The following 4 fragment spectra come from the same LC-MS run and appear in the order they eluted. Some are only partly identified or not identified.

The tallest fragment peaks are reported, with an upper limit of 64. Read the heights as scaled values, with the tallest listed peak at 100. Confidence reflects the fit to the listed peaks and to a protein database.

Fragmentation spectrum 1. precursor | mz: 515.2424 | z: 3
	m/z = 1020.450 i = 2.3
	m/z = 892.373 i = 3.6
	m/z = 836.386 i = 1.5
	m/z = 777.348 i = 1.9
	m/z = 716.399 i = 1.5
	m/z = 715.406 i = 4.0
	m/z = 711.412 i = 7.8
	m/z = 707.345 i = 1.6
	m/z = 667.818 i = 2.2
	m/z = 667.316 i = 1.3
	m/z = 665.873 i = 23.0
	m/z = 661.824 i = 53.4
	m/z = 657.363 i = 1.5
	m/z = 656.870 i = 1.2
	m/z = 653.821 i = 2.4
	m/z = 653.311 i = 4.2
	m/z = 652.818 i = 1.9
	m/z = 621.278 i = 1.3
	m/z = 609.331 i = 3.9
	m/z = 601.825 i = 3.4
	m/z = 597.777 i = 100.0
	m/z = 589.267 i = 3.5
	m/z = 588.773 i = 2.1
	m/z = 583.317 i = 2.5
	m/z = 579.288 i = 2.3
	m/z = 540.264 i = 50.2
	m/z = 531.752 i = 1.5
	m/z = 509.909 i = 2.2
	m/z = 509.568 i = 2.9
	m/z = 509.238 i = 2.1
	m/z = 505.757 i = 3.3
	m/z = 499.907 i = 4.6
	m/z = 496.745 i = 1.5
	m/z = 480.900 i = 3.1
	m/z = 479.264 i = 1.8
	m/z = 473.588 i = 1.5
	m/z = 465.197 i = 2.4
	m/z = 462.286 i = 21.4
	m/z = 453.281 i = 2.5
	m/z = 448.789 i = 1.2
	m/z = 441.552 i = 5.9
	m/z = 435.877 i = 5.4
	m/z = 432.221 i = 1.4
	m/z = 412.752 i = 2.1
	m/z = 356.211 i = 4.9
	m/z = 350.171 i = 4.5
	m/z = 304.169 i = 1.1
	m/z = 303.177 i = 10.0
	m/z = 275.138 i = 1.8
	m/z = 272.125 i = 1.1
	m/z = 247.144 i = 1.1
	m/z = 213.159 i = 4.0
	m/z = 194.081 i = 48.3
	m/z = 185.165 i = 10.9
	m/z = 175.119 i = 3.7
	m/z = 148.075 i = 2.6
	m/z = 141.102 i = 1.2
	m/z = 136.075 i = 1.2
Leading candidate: YK[+58.0055]DSREQFEQR (confidence 0.40); anything else (confidence 0.60)
Fragment assignments:
	m/z = 1020.450 i = 2.3 label = none
	m/z = 892.373 i = 3.6 label = none
	m/z = 836.386 i = 1.5 label = y6
	m/z = 777.348 i = 1.9 label = none
	m/z = 716.399 i = 1.5 label = none
	m/z = 715.406 i = 4.0 label = none
	m/z = 711.412 i = 7.8 label = none
	m/z = 707.345 i = 1.6 label = y5
	m/z = 667.818 i = 2.2 label = none
	m/z = 667.316 i = 1.3 label = none
	m/z = 665.873 i = 23.0 label = none
	m/z = 661.824 i = 53.4 label = none
	m/z = 657.363 i = 1.5 label = none
	m/z = 656.870 i = 1.2 label = none
	m/z = 653.821 i = 2.4 label = none
	m/z = 653.311 i = 4.2 label = none
	m/z = 652.818 i = 1.9 label = none
	m/z = 621.278 i = 1.3 label = b9^2+
	m/z = 609.331 i = 3.9 label = none
	m/z = 601.825 i = 3.4 label = none
	m/z = 597.777 i = 100.0 label = y9^2+
	m/z = 589.267 i = 3.5 label = y9-NH3^2+
	m/z = 588.773 i = 2.1 label = y9-H2O^2+
	m/z = 583.317 i = 2.5 label = none
	m/z = 579.288 i = 2.3 label = y4
	m/z = 540.264 i = 50.2 label = y8^2+
	m/z = 531.752 i = 1.5 label = y8-NH3^2+
	m/z = 509.909 i = 2.2 label = none
	m/z = 509.568 i = 2.9 label = parent-NH3^3+
	m/z = 509.238 i = 2.1 label = parent-H2O^3+
	m/z = 505.757 i = 3.3 label = none
	m/z = 499.907 i = 4.6 label = none
	m/z = 496.745 i = 1.5 label = y7^2+
	m/z = 480.900 i = 3.1 label = none
	m/z = 479.264 i = 1.8 label = none
	m/z = 473.588 i = 1.5 label = none
	m/z = 465.197 i = 2.4 label = b3
	m/z = 462.286 i = 21.4 label = none
	m/z = 453.281 i = 2.5 label = none
	m/z = 448.789 i = 1.2 label = none
	m/z = 441.552 i = 5.9 label = none
	m/z = 435.877 i = 5.4 label = none
	m/z = 432.221 i = 1.4 label = y3
	m/z = 412.752 i = 2.1 label = none
	m/z = 356.211 i = 4.9 label = none
	m/z = 350.171 i = 4.5 label = b2
	m/z = 304.169 i = 1.1 label = none
	m/z = 303.177 i = 10.0 label = y2
	m/z = 275.138 i = 1.8 label = none
	m/z = 272.125 i = 1.1 label = none
	m/z = 247.144 i = 1.1 label = none
	m/z = 213.159 i = 4.0 label = none
	m/z = 194.081 i = 48.3 label = none
	m/z = 185.165 i = 10.9 label = none
	m/z = 175.119 i = 3.7 label = y1
	m/z = 148.075 i = 2.6 label = none
	m/z = 141.102 i = 1.2 label = none
	m/z = 136.075 i = 1.2 label = immonium Y

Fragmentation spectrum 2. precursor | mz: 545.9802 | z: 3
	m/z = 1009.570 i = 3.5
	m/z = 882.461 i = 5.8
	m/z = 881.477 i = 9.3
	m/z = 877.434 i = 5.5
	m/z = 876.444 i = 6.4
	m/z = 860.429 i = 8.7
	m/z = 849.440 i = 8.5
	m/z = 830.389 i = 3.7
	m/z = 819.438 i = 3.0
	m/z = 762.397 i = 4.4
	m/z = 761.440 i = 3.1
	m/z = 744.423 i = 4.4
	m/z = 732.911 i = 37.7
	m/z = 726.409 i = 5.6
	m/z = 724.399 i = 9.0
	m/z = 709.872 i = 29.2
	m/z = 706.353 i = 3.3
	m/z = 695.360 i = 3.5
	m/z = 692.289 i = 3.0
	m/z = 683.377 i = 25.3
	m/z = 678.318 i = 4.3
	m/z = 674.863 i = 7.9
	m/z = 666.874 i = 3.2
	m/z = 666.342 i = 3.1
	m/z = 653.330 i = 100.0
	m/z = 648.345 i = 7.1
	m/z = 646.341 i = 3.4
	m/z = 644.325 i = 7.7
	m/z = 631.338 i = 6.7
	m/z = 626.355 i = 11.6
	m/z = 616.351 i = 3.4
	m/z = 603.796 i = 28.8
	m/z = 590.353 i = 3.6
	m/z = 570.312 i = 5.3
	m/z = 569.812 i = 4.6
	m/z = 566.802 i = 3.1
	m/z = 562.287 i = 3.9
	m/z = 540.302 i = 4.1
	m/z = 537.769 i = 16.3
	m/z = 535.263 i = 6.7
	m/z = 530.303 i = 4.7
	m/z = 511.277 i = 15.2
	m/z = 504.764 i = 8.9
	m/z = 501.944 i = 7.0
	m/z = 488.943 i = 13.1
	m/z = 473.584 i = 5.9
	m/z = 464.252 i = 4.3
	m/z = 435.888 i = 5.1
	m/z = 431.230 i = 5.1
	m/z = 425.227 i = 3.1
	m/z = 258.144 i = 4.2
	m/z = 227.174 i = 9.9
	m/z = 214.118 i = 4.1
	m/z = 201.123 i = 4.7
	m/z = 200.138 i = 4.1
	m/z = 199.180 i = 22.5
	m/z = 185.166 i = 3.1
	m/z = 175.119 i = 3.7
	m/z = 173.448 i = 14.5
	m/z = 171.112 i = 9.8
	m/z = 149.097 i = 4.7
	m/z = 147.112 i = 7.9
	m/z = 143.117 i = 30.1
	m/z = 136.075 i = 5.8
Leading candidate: GIVNLEKHIENIQK at M+1 (confidence 0.99)
Molecular formula: C72H123N21O22
Fragment assignments:
	m/z = 1009.570 i = 3.5 label = y8
	m/z = 882.461 i = 5.8 label = none
	m/z = 881.477 i = 9.3 label = y7
	m/z = 877.434 i = 5.5 label = none
	m/z = 876.444 i = 6.4 label = none
	m/z = 860.429 i = 8.7 label = none
	m/z = 849.440 i = 8.5 label = none
	m/z = 830.389 i = 3.7 label = none
	m/z = 819.438 i = 3.0 label = none
	m/z = 762.397 i = 4.4 label = none
	m/z = 761.440 i = 3.1 label = none
	m/z = 744.423 i = 4.4 label = y6
	m/z = 732.911 i = 37.7 label = y12^2+
	m/z = 726.409 i = 5.6 label = y6-H2O
	m/z = 724.399 i = 9.0 label = y12-NH3^2+
	m/z = 709.872 i = 29.2 label = none
	m/z = 706.353 i = 3.3 label = none
	m/z = 695.360 i = 3.5 label = none
	m/z = 692.289 i = 3.0 label = none
	m/z = 683.377 i = 25.3 label = y11^2+
	m/z = 678.318 i = 4.3 label = none
	m/z = 674.863 i = 7.9 label = y11-NH3^2+
	m/z = 666.874 i = 3.2 label = none
	m/z = 666.342 i = 3.1 label = none
	m/z = 653.330 i = 100.0 label = none
	m/z = 648.345 i = 7.1 label = none
	m/z = 646.341 i = 3.4 label = none
	m/z = 644.325 i = 7.7 label = none
	m/z = 631.338 i = 6.7 label = y5
	m/z = 626.355 i = 11.6 label = b6
	m/z = 616.351 i = 3.4 label = none
	m/z = 603.796 i = 28.8 label = none
	m/z = 590.353 i = 3.6 label = none
	m/z = 570.312 i = 5.3 label = y9^2+ iso1
	m/z = 569.812 i = 4.6 label = y9^2+
	m/z = 566.802 i = 3.1 label = none
	m/z = 562.287 i = 3.9 label = none
	m/z = 540.302 i = 4.1 label = none
	m/z = 537.769 i = 16.3 label = none
	m/z = 535.263 i = 6.7 label = none
	m/z = 530.303 i = 4.7 label = none
	m/z = 511.277 i = 15.2 label = none
	m/z = 504.764 i = 8.9 label = none
	m/z = 501.944 i = 7.0 label = none
	m/z = 488.943 i = 13.1 label = y12^3+
	m/z = 473.584 i = 5.9 label = none
	m/z = 464.252 i = 4.3 label = none
	m/z = 435.888 i = 5.1 label = none
	m/z = 431.230 i = 5.1 label = none
	m/z = 425.227 i = 3.1 label = none
	m/z = 258.144 i = 4.2 label = y2-NH3
	m/z = 227.174 i = 9.9 label = none
	m/z = 214.118 i = 4.1 label = none
	m/z = 201.123 i = 4.7 label = none
	m/z = 200.138 i = 4.1 label = none
	m/z = 199.180 i = 22.5 label = none
	m/z = 185.166 i = 3.1 label = none
	m/z = 175.119 i = 3.7 label = none
	m/z = 173.448 i = 14.5 label = none
	m/z = 171.112 i = 9.8 label = b2
	m/z = 149.097 i = 4.7 label = none
	m/z = 147.112 i = 7.9 label = y1
	m/z = 143.117 i = 30.1 label = a2
	m/z = 136.075 i = 5.8 label = none

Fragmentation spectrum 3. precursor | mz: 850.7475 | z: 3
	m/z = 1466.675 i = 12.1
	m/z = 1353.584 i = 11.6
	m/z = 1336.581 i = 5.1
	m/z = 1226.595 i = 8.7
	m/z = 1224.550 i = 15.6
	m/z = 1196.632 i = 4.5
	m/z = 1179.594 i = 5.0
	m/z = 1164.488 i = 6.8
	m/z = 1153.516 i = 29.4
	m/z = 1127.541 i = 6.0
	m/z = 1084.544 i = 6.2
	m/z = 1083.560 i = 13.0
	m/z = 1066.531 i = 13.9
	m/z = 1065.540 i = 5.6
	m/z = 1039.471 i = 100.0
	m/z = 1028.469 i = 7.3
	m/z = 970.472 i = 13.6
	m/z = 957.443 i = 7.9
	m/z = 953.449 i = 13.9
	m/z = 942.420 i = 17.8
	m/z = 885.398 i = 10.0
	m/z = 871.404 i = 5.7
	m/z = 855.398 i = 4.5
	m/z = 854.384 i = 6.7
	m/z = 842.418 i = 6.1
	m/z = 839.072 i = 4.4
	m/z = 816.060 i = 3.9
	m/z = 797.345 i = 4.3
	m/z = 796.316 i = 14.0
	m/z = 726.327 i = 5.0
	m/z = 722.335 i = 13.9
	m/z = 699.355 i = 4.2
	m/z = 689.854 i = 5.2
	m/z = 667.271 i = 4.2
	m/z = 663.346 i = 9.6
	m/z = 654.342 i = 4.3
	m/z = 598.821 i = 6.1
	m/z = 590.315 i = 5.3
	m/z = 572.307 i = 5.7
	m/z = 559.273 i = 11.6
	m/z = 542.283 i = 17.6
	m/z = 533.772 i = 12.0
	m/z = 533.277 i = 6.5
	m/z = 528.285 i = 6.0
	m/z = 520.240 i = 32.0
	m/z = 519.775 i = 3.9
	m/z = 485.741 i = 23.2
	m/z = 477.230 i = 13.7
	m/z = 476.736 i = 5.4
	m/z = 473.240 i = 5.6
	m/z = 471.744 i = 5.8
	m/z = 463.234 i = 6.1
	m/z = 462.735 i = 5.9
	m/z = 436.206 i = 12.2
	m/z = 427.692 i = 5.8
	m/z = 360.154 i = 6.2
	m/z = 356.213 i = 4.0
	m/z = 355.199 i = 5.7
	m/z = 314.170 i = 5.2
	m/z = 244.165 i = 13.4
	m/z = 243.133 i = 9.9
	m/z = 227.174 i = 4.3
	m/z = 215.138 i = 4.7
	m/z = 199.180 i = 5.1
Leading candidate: QWDKGQQVILEANPGYYGEEPK at M+1 (confidence 0.99)
Molecular formula: C115H169N29O37
Fragment assignments:
	m/z = 1466.675 i = 12.1 label = y13
	m/z = 1353.584 i = 11.6 label = y12
	m/z = 1336.581 i = 5.1 label = none
	m/z = 1226.595 i = 8.7 label = none
	m/z = 1224.550 i = 15.6 label = y11
	m/z = 1196.632 i = 4.5 label = b10
	m/z = 1179.594 i = 5.0 label = none
	m/z = 1164.488 i = 6.8 label = none
	m/z = 1153.516 i = 29.4 label = y10
	m/z = 1127.541 i = 6.0 label = none
	m/z = 1084.544 i = 6.2 label = none
	m/z = 1083.560 i = 13.0 label = b9
	m/z = 1066.531 i = 13.9 label = b9-NH3
	m/z = 1065.540 i = 5.6 label = b9-H2O
	m/z = 1039.471 i = 100.0 label = y9
	m/z = 1028.469 i = 7.3 label = none
	m/z = 970.472 i = 13.6 label = b8
	m/z = 957.443 i = 7.9 label = none
	m/z = 953.449 i = 13.9 label = b8-NH3
	m/z = 942.420 i = 17.8 label = y8
	m/z = 885.398 i = 10.0 label = y7
	m/z = 871.404 i = 5.7 label = b7
	m/z = 855.398 i = 4.5 label = none
	m/z = 854.384 i = 6.7 label = b7-NH3
	m/z = 842.418 i = 6.1 label = none
	m/z = 839.072 i = 4.4 label = none
	m/z = 816.060 i = 3.9 label = none
	m/z = 797.345 i = 4.3 label = none
	m/z = 796.316 i = 14.0 label = none
	m/z = 726.327 i = 5.0 label = b6-NH3
	m/z = 722.335 i = 13.9 label = y6
	m/z = 699.355 i = 4.2 label = none
	m/z = 689.854 i = 5.2 label = b12-H2O^2+
	m/z = 667.271 i = 4.2 label = internal-PGYYGE
	m/z = 663.346 i = 9.6 label = b11^2+
	m/z = 654.342 i = 4.3 label = b11-H2O^2+
	m/z = 598.821 i = 6.1 label = b10^2+
	m/z = 590.315 i = 5.3 label = b10-NH3^2+
	m/z = 572.307 i = 5.7 label = none
	m/z = 559.273 i = 11.6 label = y5
	m/z = 542.283 i = 17.6 label = b9^2+
	m/z = 533.772 i = 12.0 label = b9-NH3^2+
	m/z = 533.277 i = 6.5 label = b9-H2O^2+
	m/z = 528.285 i = 6.0 label = none
	m/z = 520.240 i = 32.0 label = y9^2+
	m/z = 519.775 i = 3.9 label = none
	m/z = 485.741 i = 23.2 label = b8^2+
	m/z = 477.230 i = 13.7 label = b8-NH3^2+
	m/z = 476.736 i = 5.4 label = b8-H2O^2+
	m/z = 473.240 i = 5.6 label = none
	m/z = 471.744 i = 5.8 label = none
	m/z = 463.234 i = 6.1 label = none
	m/z = 462.735 i = 5.9 label = none
	m/z = 436.206 i = 12.2 label = b7^2+
	m/z = 427.692 i = 5.8 label = b7-NH3^2+
	m/z = 360.154 i = 6.2 label = none
	m/z = 356.213 i = 4.0 label = none
	m/z = 355.199 i = 5.7 label = y3-H2O
	m/z = 314.170 i = 5.2 label = internal-LEA
	m/z = 244.165 i = 13.4 label = y2
	m/z = 243.133 i = 9.9 label = internal-LE
	m/z = 227.174 i = 4.3 label = internal-IL
	m/z = 215.138 i = 4.7 label = internal-LE-CO
	m/z = 199.180 i = 5.1 label = internal-IL-CO

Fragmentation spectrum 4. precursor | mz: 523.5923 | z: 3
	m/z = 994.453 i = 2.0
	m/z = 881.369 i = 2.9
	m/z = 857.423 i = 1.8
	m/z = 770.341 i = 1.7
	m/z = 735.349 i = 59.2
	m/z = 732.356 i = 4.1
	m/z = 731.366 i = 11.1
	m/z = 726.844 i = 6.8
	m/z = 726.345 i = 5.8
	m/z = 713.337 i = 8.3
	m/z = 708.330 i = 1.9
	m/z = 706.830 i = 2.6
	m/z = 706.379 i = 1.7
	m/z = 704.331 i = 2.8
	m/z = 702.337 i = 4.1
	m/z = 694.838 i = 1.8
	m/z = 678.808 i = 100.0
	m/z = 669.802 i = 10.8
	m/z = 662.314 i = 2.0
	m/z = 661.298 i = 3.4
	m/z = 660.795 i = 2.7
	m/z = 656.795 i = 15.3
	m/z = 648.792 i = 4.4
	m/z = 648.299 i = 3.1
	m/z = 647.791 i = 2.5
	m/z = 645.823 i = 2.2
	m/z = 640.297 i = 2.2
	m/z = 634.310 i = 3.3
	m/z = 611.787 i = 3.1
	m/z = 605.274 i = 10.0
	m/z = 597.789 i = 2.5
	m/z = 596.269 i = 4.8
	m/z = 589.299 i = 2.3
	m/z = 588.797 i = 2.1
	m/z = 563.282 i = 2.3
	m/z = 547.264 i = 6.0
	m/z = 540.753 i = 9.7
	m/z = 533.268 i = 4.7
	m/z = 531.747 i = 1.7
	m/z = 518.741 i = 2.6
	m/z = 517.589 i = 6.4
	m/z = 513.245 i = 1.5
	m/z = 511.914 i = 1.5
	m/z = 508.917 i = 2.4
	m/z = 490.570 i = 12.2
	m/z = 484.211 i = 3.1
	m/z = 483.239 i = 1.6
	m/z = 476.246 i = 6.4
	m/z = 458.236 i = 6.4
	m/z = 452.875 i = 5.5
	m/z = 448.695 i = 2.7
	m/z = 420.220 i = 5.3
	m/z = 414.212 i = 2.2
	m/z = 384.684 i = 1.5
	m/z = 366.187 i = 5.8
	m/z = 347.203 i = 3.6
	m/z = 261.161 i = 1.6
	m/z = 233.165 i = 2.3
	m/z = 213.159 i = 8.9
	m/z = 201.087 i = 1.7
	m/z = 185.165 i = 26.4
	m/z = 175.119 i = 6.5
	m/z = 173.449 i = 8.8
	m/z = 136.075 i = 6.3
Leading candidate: VLFEIAGVPEETAR plus a calcium ion in place of two protons (+37.947 Da), site not determined (confidence 0.90)
Fragment assignments:
	m/z = 994.453 i = 2.0 label = none
	m/z = 881.369 i = 2.9 label = none
	m/z = 857.423 i = 1.8 label = none
	m/z = 770.341 i = 1.7 label = none
	m/z = 735.349 i = 59.2 label = y13^2+
	m/z = 732.356 i = 4.1 label = none
	m/z = 731.366 i = 11.1 label = none
	m/z = 726.844 i = 6.8 label = y13-H2O^2+ iso1
	m/z = 726.345 i = 5.8 label = y13-H2O^2+
	m/z = 713.337 i = 8.3 label = none
	m/z = 708.330 i = 1.9 label = none
	m/z = 706.830 i = 2.6 label = none
	m/z = 706.379 i = 1.7 label = none
	m/z = 704.331 i = 2.8 label = none
	m/z = 702.337 i = 4.1 label = none
	m/z = 694.838 i = 1.8 label = none
	m/z = 678.808 i = 100.0 label = y12^2+
	m/z = 669.802 i = 10.8 label = y12-H2O^2+
	m/z = 662.314 i = 2.0 label = none
	m/z = 661.298 i = 3.4 label = none
	m/z = 660.795 i = 2.7 label = none
	m/z = 656.795 i = 15.3 label = none
	m/z = 648.792 i = 4.4 label = none
	m/z = 648.299 i = 3.1 label = none
	m/z = 647.791 i = 2.5 label = none
	m/z = 645.823 i = 2.2 label = none
	m/z = 640.297 i = 2.2 label = none
	m/z = 634.310 i = 3.3 label = none
	m/z = 611.787 i = 3.1 label = none
	m/z = 605.274 i = 10.0 label = y11^2+
	m/z = 597.789 i = 2.5 label = none
	m/z = 596.269 i = 4.8 label = y11-H2O^2+
	m/z = 589.299 i = 2.3 label = none
	m/z = 588.797 i = 2.1 label = none
	m/z = 563.282 i = 2.3 label = none
	m/z = 547.264 i = 6.0 label = none
	m/z = 540.753 i = 9.7 label = y10^2+
	m/z = 533.268 i = 4.7 label = none
	m/z = 531.747 i = 1.7 label = y10-H2O^2+
	m/z = 518.741 i = 2.6 label = none
	m/z = 517.589 i = 6.4 label = parent-H2O^3+
	m/z = 513.245 i = 1.5 label = none
	m/z = 511.914 i = 1.5 label = none
	m/z = 508.917 i = 2.4 label = none
	m/z = 490.570 i = 12.2 label = y13^3+
	m/z = 484.211 i = 3.1 label = y9^2+
	m/z = 483.239 i = 1.6 label = none
	m/z = 476.246 i = 6.4 label = y4
	m/z = 458.236 i = 6.4 label = y4-H2O
	m/z = 452.875 i = 5.5 label = y12^3+
	m/z = 448.695 i = 2.7 label = y8^2+
	m/z = 420.220 i = 5.3 label = none
	m/z = 414.212 i = 2.2 label = none
	m/z = 384.684 i = 1.5 label = none
	m/z = 366.187 i = 5.8 label = none
	m/z = 347.203 i = 3.6 label = y3
	m/z = 261.161 i = 1.6 label = internal-LF
	m/z = 233.165 i = 2.3 label = internal-LF-CO
	m/z = 213.159 i = 8.9 label = b2
	m/z = 201.087 i = 1.7 label = none
	m/z = 185.165 i = 26.4 label = a2
	m/z = 175.119 i = 6.5 label = y1
	m/z = 173.449 i = 8.8 label = none
	m/z = 136.075 i = 6.3 label = none

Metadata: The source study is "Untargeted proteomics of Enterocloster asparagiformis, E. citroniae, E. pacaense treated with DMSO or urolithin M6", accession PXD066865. Experimental condition: material: cell lysate; treatment: vehicle (DMSO); time: 4 h. Digestion of the proteins employed trypsin. Instrument for these spectra: Orbitrap Fusion.